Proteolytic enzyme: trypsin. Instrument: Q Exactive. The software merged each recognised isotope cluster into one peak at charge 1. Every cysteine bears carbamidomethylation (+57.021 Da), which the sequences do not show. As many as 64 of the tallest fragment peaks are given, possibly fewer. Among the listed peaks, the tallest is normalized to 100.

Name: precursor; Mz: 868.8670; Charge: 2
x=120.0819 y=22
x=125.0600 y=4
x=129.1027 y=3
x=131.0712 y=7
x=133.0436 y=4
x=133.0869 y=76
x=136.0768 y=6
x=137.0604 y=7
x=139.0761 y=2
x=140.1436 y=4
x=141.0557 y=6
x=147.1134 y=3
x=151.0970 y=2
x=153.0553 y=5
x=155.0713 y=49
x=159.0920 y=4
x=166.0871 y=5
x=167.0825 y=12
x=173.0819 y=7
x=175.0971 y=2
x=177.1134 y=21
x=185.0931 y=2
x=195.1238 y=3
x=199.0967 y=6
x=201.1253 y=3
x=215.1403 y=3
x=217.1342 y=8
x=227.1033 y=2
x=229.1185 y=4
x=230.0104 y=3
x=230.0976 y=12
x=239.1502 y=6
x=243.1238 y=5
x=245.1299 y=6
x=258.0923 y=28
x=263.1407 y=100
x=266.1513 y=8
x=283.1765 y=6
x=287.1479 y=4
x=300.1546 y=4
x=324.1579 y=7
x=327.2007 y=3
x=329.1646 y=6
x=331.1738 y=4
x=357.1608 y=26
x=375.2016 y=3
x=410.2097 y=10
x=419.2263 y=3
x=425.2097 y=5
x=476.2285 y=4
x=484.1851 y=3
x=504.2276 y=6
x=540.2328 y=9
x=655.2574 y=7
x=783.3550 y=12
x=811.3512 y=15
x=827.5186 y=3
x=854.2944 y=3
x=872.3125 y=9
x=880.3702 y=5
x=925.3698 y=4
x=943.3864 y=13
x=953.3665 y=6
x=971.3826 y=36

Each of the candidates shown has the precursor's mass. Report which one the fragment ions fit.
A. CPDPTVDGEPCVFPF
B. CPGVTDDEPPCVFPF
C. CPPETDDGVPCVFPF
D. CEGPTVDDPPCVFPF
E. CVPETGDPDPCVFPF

Selected: C, CPPETDDGVPCVFPF. b and y ions that find a matching peak: 5 for A, 5 for B, 7 for C, 4 for D and 5 for E.

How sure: 99%
Marked peaks:
  120.0819 immonium F
  133.0436 a1
  166.0871 y1
  230.0976 a2
  245.1299 y2-H2O
  258.0923 b2
  263.1407 y2
  324.1579 internal-PPE
  357.1608 internal-VPC
  410.2097 y3
  484.1851 b4
  504.2276 internal-PCVF
  540.2328 internal-PPETD
  655.2574 internal-PPETDD
  872.3125 b8
  943.3864 a9
  953.3665 b9-H2O
  971.3826 b9